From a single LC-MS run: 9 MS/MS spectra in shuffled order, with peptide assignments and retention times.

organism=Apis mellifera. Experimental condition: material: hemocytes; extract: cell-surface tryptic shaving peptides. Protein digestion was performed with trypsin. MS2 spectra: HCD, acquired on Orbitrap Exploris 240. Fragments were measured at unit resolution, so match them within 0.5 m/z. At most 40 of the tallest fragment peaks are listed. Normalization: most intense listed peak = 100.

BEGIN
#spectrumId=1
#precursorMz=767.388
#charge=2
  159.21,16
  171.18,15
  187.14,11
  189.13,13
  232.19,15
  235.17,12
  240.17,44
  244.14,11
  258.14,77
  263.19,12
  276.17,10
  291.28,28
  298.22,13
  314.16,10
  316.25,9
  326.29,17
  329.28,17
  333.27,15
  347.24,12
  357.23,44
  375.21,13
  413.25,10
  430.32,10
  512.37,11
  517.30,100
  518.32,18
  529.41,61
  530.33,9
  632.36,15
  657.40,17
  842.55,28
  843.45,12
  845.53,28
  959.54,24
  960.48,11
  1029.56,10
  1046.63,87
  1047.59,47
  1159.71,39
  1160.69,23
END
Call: STSVISNGMQPVTGR
Conf.: 99%
Also possible: n/a
Assigned peaks:
  232.19 y2
  333.27 y3
  529.41 y5
  657.40 y6
  845.53 y8
  959.54 y9
  1046.63 y10
  1159.71 y11
  189.13 b2
  276.17 b3
  375.21 b4
  316.25 y3-NH3
  512.37 y5-NH3
  1029.56 y10-NH3
  171.18 b2-H2O
  258.14 b3-H2O
  357.23 b4-H2O
  347.24 a4
  530.33 y5 isotope
  960.48 y9 isotope
  1047.59 y10 isotope
  1160.69 y11 isotope
Eluted at 19.9 min

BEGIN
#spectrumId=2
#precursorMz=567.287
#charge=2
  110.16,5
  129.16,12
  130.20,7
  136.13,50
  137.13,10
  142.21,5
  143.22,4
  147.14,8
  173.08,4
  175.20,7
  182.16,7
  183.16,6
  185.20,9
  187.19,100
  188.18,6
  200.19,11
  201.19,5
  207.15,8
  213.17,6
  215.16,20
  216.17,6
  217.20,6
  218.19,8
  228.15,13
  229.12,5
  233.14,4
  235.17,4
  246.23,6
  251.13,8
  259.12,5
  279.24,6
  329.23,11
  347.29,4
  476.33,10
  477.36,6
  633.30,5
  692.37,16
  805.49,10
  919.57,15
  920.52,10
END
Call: TLNLSEEEAK
Conf.: 99%
Also possible: n/a
Assigned peaks:
  147.14 y1
  218.19 y2
  347.29 y3
  476.33 y4
  692.37 y6
  805.49 y7
  919.57 y8
  215.16 b2
  329.23 b3
  129.16 y1-H2O
  200.19 y2-H2O
  187.19 a2
  920.52 y8 isotope
Eluted at 13.1 min

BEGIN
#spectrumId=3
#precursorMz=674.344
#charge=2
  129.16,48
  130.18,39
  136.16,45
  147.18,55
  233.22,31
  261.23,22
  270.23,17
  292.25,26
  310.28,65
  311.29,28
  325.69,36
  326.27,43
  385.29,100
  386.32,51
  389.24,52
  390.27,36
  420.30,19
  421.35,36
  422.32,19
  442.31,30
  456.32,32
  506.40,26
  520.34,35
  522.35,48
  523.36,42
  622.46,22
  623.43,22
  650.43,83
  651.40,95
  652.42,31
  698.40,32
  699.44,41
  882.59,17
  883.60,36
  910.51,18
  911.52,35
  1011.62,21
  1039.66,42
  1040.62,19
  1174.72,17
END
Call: RLDHQPYQYK
Conf.: 99%
Also possible: n/a
Assigned peaks:
  147.18 y1
  310.28 y2
  698.40 y5
  270.23 b2
  385.29 b3
  522.35 b4
  650.43 b5
  325.69 b5²⁺
  910.51 b7
  292.25 y2-H2O
  420.30 y3-H2O
  622.46 a5
  882.59 a7
  129.16 a1 or y1-H2O
  136.16 immonium Y
Eluted at 9.4 min

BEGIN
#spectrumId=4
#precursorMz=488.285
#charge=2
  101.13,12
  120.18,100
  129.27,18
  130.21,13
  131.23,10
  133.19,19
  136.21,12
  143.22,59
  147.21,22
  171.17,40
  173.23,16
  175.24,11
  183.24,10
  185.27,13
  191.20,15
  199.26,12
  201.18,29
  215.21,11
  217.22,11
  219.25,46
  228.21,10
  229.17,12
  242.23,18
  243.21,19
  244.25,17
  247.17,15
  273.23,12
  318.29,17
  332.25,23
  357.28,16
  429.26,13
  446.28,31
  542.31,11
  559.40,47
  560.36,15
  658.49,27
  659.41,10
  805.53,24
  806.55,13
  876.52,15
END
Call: VAFVLNGQK
Conf.: 99%
Also possible: n/a
Assigned peaks:
  147.21 y1
  332.25 y3
  446.28 y4
  559.40 y5
  658.49 y6
  805.53 y7
  876.52 y8
  171.17 b2
  318.29 b3
  429.26 y4-NH3
  143.22 a2
  120.18 immonium F
  560.36 y5 isotope
  659.41 y6 isotope
  806.55 y7 isotope
Eluted at 20.0 min

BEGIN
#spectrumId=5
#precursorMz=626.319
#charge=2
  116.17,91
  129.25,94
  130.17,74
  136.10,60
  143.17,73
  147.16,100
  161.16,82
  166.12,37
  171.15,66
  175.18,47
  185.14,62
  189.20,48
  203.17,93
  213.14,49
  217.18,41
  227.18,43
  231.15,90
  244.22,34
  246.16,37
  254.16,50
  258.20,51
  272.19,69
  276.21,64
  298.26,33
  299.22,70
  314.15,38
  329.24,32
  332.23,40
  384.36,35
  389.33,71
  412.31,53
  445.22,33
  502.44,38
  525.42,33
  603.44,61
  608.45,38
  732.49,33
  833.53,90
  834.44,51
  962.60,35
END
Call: STTETETLLEK
Conf.: 99%
Also possible: n/a
Assigned peaks:
  147.16 y1
  276.21 y2
  389.33 y3
  502.44 y4
  603.44 y5
  732.49 y6
  833.53 y7
  962.60 y8
  189.20 b2
  171.15 b2-H2O
  272.19 b3-H2O
  161.16 a2
  834.44 y7 isotope
Eluted at 15.1 min

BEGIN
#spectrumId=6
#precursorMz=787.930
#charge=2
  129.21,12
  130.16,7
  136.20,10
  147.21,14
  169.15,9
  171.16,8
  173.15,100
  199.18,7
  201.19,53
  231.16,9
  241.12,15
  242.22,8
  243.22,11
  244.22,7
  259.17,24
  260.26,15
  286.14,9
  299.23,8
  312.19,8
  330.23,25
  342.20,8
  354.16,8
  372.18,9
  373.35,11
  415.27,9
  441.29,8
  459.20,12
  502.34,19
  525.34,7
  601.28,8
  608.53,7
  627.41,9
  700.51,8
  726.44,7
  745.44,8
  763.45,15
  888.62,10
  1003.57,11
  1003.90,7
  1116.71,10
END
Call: SLEELDTSVVELLK
Conf.: 99%
Also possible: n/a
Assigned peaks:
  147.21 y1
  260.26 y2
  373.35 y3
  502.34 y4
  700.51 y6
  888.62 y8
  1003.57 y9
  1116.71 y10
  201.19 b2
  330.23 b3
  459.20 b4
  129.21 y1-H2O
  243.22 y2-NH3
  312.19 b3-H2O
  441.29 b4-H2O
  173.15 a2
Eluted at 49.7 min

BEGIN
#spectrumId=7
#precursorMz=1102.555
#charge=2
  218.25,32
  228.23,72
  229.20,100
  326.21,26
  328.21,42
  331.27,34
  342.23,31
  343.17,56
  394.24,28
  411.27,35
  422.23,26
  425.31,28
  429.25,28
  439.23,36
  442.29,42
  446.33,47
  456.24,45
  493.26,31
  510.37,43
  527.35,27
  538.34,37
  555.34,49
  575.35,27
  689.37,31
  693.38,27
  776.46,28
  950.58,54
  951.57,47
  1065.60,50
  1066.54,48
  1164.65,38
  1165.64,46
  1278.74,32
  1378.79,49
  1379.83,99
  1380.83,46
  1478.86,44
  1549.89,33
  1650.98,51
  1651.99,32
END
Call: LNNNVTAVTLVDSSSNEDIAK
Conf.: 99%
Also possible: n/a
Assigned peaks:
  218.25 y2
  331.27 y3
  446.33 y4
  575.35 y5
  689.37 y6
  776.46 y7
  950.58 y9
  1065.60 y10
  1164.65 y11
  1378.79 y13
  228.23 b2
  342.23 b3
  456.24 b4
  555.34 b5
  429.25 y4-NH3
  439.23 b4-NH3
  538.34 b5-NH3
  527.35 a5
Eluted at 33.0 min

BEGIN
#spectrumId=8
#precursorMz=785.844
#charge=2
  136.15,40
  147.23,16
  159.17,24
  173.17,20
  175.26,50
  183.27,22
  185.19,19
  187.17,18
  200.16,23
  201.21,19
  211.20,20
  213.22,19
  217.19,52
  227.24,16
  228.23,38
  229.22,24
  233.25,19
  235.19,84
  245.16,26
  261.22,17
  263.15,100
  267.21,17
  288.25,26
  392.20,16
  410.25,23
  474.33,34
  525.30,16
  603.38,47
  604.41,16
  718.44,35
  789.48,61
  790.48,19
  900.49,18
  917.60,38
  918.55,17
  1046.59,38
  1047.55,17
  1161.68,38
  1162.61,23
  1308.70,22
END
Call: FDFDEQADEWLR
Conf.: 99%
Also possible: n/a
Assigned peaks:
  175.26 y1
  288.25 y2
  474.33 y3
  603.38 y4
  718.44 y5
  789.48 y6
  917.60 y7
  1046.59 y8
  1161.68 y9
  1308.70 y10
  263.15 b2
  410.25 b3
  525.30 b4
  900.49 y7-NH3
  245.16 b2-H2O
  392.20 b3-H2O
  235.19 a2
  159.17 immonium W
  604.41 y4 isotope
  790.48 y6 isotope
  918.55 y7 isotope
  1047.55 y8 isotope
  1162.61 y9 isotope
Eluted at 44.6 min

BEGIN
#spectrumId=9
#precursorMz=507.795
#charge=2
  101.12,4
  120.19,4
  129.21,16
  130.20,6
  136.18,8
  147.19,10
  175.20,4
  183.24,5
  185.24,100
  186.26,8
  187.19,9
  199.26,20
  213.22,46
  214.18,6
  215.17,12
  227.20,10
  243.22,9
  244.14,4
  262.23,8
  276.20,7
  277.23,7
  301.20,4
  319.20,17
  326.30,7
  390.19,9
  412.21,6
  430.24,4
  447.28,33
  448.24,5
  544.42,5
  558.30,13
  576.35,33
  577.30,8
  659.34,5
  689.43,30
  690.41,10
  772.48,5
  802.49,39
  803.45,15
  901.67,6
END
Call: LVIIEGAGDK
Conf.: 99%
Also possible: n/a
Assigned peaks:
  147.19 y1
  262.23 y2
  319.20 y3
  390.19 y4
  447.28 y5
  576.35 y6
  689.43 y7
  802.49 y8
  901.67 y9
  213.22 b2
  326.30 b3
  129.21 y1-H2O
  301.20 y3-H2O
  430.24 y5-NH3
  215.17 y5-H2O²⁺
  558.30 y6-H2O
  185.24 a2
  448.24 y5 isotope
  577.30 y6 isotope
  690.41 y7 isotope
  803.45 y8 isotope
Eluted at 18.7 min